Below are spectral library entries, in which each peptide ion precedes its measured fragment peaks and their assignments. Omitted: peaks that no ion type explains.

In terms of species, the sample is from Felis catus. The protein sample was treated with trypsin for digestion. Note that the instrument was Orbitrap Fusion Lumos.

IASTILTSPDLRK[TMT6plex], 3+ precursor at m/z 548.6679
* 579.855 : 100% "y8++"
* 730.437 : 55% "y11++"
* 523.313 : 53% "y7++"
* 323.234 : 44% "y3++"
* 765.954 : 37% "y12++"
* 636.397 : 33% "y9++"
* 686.920 : 21% "y10++"
* 230.170 : 21% "intact tag"
* 157.133 : 20% "a2"
* 185.128 : 15% "b2"
* 376.275 : 15% "y1"
* 1045.617 : 13% "y7"
* 472.789 : 12% "y6++"
* 355.197 : 9% "b4-H2O"
* 420.760 : 8% "y5-NH3++"
* 840.510 : 7% "y5-NH3"
* 944.570 : 7% "y6"
* 1158.702 : 6% "y8"
* 645.461 : 6% "y3"
* 570.850 : 6% "y8-H2O++"
* 756.949 : 5% "y12-H2O++"
Certainty: 99%

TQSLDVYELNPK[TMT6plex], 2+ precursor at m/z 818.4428
* 473.328 : 100% "y2"
* 230.170 : 41% "intact tag"
* 376.275 : 30% "y1"
* 992.559 : 28% "y6"
* 587.371 : 24% "y3"
* 230.113 : 23% "b2"
* 700.454 : 18% "y4"
* 299.135 : 11% "b3-H2O"
* 316.149 : 10% "internal SLD"
* 317.146 : 9% "b3"
* 1091.627 : 7% "y7"
* 1206.650 : 7% "y8"
* 545.258 : 5% "b5"
Certainty: 99%